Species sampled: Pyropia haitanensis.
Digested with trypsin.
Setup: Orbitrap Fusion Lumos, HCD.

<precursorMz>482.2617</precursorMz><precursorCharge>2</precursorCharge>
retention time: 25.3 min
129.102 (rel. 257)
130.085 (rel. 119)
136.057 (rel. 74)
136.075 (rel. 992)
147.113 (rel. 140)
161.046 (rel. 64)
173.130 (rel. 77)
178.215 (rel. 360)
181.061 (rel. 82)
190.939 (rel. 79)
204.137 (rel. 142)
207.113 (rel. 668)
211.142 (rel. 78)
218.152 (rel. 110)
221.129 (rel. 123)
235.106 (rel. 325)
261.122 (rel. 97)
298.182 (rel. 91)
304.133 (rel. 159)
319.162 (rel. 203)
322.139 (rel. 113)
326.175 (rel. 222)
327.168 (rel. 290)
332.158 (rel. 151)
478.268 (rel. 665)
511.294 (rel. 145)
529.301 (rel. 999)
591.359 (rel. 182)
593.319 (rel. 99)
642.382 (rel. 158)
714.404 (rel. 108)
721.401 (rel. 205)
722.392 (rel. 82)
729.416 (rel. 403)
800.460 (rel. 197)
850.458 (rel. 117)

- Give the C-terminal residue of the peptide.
  Lysine (K).

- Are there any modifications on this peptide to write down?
  Yes, this peptide has deamidation on N7.

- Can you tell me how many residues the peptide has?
  9 residues long.

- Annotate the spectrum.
  y1 147.113, y2 204.137, y3 319.162, y5 529.301, y6 642.382, y7 729.416, y8 800.460, b2 235.106, b3 322.139, y1-H2O 129.102, y1-NH3 130.085, b3-H2O 304.133, a2 207.113, int PLN(deam) 326.175, Y immonium 136.075

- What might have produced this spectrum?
  YASLPLN(deam)GK [very high, 99%]

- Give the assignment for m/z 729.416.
  m/z 729.416 is y7: the last 7 residues (SLPLNGK), charge 1+.

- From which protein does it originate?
  Uncharacterized protein (I4F81_011422, A0ACC3CG87, Pyropia yezoensis), residues 61 to 69.

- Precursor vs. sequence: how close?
  Using the theoretical m/z of 482.2609, one obtains an error of +1.6 ppm.